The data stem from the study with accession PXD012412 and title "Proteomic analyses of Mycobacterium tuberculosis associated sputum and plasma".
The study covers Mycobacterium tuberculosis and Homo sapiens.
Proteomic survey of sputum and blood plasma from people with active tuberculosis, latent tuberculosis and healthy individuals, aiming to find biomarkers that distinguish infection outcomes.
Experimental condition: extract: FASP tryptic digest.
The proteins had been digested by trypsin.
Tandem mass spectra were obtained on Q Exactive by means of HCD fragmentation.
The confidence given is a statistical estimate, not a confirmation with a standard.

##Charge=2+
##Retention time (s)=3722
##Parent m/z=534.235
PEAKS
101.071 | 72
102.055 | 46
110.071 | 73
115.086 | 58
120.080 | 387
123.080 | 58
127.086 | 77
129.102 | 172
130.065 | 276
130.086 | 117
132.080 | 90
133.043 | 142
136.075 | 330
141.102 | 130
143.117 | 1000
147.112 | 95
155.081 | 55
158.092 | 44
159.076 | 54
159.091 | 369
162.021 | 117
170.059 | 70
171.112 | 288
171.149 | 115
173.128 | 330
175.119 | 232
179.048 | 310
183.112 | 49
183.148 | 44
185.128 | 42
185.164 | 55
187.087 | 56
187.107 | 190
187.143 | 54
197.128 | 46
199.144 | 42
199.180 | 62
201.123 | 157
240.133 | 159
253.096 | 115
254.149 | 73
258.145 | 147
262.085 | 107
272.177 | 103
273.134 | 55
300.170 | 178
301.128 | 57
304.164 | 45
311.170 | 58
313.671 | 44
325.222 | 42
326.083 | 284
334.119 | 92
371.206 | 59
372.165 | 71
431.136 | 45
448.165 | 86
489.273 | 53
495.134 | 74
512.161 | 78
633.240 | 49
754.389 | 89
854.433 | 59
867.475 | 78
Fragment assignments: 179.048 y1, 326.083 y2, 512.161 y3, 171.112 b2, 258.145 b3, 262.085 y2-CH4SO, 448.165 y3-CH4SO, 633.240 y5-CH4SO, 240.133 b3-H2O, 143.117 a2, 372.165 internal ANW, 133.043 imm(C(cam)), 159.091 imm(W)
Peptide: GISLANWM[+15.9949]C[+57.0215]
Est. probability: 0.99
Elemental formula: C45H70N12O14S2
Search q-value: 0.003
Taxon: Homo sapiens
Precursor neutral mass: 1066.455 Da
Stretches of unproven order: G1-I2, L4-N6